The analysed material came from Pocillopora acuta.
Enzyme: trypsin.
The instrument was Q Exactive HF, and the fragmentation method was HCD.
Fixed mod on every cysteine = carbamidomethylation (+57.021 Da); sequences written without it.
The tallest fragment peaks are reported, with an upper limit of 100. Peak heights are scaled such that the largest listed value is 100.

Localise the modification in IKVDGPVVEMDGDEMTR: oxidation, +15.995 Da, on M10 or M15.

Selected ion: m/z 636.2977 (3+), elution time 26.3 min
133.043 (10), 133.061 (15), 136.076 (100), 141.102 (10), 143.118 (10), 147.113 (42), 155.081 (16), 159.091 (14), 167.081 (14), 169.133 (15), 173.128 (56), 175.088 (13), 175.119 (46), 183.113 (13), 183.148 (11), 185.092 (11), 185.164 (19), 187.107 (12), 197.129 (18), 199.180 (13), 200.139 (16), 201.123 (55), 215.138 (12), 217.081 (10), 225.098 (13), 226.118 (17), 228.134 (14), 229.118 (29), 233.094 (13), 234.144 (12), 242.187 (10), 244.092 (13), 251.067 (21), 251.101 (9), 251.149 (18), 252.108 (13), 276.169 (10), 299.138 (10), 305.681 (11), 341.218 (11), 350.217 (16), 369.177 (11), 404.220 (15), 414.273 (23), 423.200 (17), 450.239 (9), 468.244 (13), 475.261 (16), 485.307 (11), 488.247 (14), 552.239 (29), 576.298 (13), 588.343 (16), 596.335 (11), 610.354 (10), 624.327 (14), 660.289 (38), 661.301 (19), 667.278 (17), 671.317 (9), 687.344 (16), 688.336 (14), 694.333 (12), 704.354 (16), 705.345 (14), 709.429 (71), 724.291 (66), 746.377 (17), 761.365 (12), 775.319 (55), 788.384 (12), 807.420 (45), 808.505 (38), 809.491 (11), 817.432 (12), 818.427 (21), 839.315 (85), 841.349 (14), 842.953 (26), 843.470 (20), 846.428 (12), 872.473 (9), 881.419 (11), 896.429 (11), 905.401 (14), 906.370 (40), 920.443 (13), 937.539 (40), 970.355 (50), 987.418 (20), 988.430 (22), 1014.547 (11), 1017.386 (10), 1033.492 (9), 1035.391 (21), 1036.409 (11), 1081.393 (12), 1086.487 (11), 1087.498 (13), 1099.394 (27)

The ions y4+ at 552.239, y6+ at 724.291 and y7+ at 839.315 fit M15 and not M10. Site = M15; peptide = IKVDGPVVEMDGDEM[Oxidation]TR.

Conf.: 0.99
Labelled peaks: y1+ at 175.119; b2+ at 242.187; y2+ at 276.169; b6++ at 305.681; int(VDGP) at 369.177; y3+ at 423.200; y4-CH4SO+ at 488.247; y4+ at 552.239; b6+ at 610.354; y6-CH4SO+ at 660.289; y5+ at 667.278; b7+ at 709.429; y6+ at 724.291; y14-NH3++ at 775.319; b8+ at 808.505; y7+ at 839.315; b9+ at 937.539; y8+ at 970.355; y9-H2O+ at 1081.393; y9+ at 1099.394